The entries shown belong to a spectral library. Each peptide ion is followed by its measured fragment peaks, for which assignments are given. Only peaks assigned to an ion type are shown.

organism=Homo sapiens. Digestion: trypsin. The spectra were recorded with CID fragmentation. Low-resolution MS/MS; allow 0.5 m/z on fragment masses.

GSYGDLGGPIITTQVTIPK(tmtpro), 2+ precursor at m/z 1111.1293
451.4 (5) "y1";
548.5 (100) "y2";
549.5 (28) "y2 13C";
661.5 (8) "y3";
762.6 (14) "y4";
763.6 (7) "y4 13C";
861.7 (8) "y5";
862.8 (5) "y5 13C";
899.6 (3) "b10-H2O";
989.7 (4) "y6";
1012.6 (5) "b11-H2O";
1030.5 (10) "b11 or y17-H2O 2+";
1090.8 (7) "y7";
1191.9 (18) "y8";
1287.9 (3) "y9-NH3";
1305.0 (7) "y9";
1306.0 (6) "y9 13C";
1459.9 (3) "b15";
1515.2 (3) "y11";
1561.0 (2) "b16";
1656.1 (7) "b17-H2O";
1657.1 (26) "b17-NH3";
1658.1 (7) "b17-NH3 13C";
1674.1 (12) "b17"
Reliability: confident, 99%